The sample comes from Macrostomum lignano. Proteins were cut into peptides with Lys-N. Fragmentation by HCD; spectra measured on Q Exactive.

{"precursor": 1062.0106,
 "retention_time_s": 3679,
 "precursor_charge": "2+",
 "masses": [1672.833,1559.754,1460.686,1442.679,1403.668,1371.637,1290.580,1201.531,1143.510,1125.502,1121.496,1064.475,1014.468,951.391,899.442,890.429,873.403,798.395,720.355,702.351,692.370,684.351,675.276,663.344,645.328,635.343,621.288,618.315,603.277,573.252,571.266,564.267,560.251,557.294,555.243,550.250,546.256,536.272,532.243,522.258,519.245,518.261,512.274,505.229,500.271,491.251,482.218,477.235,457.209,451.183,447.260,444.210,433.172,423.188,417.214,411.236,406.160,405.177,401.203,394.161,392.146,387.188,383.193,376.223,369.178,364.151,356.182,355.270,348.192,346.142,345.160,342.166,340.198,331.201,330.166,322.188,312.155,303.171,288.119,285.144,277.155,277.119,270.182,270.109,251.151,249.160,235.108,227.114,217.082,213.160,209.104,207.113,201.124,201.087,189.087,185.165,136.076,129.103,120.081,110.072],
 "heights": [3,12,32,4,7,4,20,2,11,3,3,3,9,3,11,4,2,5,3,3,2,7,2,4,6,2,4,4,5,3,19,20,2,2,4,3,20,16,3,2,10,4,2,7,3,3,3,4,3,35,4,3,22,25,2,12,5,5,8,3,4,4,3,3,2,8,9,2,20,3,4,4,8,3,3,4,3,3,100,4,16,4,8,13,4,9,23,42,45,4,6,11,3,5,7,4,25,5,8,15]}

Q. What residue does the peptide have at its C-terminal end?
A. Alanine, A.

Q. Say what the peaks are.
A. y2 +HA (227.114), y3 +I (340.198), y4 +A (411.236), y5 +C[+57.0215] (571.266), y6 +L (684.351), y7 +N (798.395), y8 +T (899.442), y9 +D (1014.468), y10 +E (1143.510), y11 +F (1290.580), y12 +L (1403.668), y13 +G (1460.686), y14 +V (1559.754), y15 +L (1672.833), b2 +SE (217.082), b3 +A (288.119), b4 +Y (451.183), b5 +L (564.267), b7 +VG (720.355), y2-H2O (209.104), y3-H2O (322.188), y10-H2O (1125.502), y13-H2O (1442.679), b3-H2O (270.109), b4-H2O (433.172), b5-H2O (546.256), b6-H2O (645.328), b7-H2O (702.351), a2 (189.087), a4 (423.188), a5 (536.272), int LV-CO (185.165), int EA (201.087), int AY-CO (207.113), int LV (213.160), int AY (235.108), int YL-CO (249.160), int IH (251.151), int LVG (270.182), int FE (277.119), int YL (277.155), int LC[+57.0215]A (345.160), int EAY-H2O (346.142), int AYL (348.192), int EAY (364.151), int YLV (376.223), int FED (392.146), int DTNL (444.210), int AYLV (447.260), int EAYL (477.235), int C[+57.0215]AIH (482.218), int LFED (505.229), immonium H (110.072), immonium F (120.081), immonium Y (136.076)

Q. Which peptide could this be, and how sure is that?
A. SEAYLVGLFEDTNLC[+57.0215]AIHA, 99%

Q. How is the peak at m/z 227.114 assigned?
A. Peak at m/z 227.114, assigned y2: the last 2 residues (HA), charge 1+.

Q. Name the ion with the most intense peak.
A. Ion: b3. m/z: 288.119. Corresponds to the first 3 residues (SEA), charge 1+.

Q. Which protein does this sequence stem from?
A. Histone H3 (BOX15_Mlig007297g1, A0A267ER72), residues 111 to 129; number of other genes with the same peptide: 3.

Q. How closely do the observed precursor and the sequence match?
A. Referenced to the computed m/z of 1062.0093, the error is +1.2 ppm.